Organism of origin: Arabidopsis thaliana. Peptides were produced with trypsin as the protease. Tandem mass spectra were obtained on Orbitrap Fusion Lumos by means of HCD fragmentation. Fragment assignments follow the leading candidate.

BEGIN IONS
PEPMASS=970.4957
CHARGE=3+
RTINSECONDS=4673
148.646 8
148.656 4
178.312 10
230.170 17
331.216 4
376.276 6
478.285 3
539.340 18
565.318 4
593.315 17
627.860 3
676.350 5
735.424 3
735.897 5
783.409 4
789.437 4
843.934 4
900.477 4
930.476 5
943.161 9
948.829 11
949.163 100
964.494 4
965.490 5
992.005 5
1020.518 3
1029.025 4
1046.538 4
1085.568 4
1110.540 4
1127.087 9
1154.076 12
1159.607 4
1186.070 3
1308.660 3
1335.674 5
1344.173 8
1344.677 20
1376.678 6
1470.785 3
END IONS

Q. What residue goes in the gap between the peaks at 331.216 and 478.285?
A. Taking the difference yields 147.069, in agreement with phenylalanine (F), residue mass 147.068.

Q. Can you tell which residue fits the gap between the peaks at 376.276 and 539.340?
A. The gap is 163.064, which matches tyrosine (Y), residue mass 163.063.

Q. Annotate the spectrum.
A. 376.28 is y1+ +K[TMT6plex]; 539.34 is y2+ +Y; 783.41 is y4+ +ED; 627.86 is y6++ +NK[TMT6plex]; 1470.79 is y8+ +SE; 735.90 is y8++; 843.93 is y10++ +SE; 900.48 is y11++ +I; 1029.03 is y13++ +QE; 1085.57 is y14++ +I; 331.22 is b1+ +[TMT6plex]-T; 478.29 is b2+ +F; 593.32 is b3+ +D; 1110.54 is b7+; 1186.07 is b16++; 1020.52 is y13-NH3++; 676.35 is b4-CH4SO+; 789.44 is b5-CH4SO+; 1046.54 is b7-CH4SO+; 565.32 is a3+; 949.16 is parent-CH4SO+++; 964.49 is parent-H2O+++; 230.17 is cleaved tag

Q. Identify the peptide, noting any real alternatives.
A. [TMT6plex]-TFDM[Oxidation]IQEISESENK[TMT6plex]EDYK[TMT6plex]
Probability correct: 99%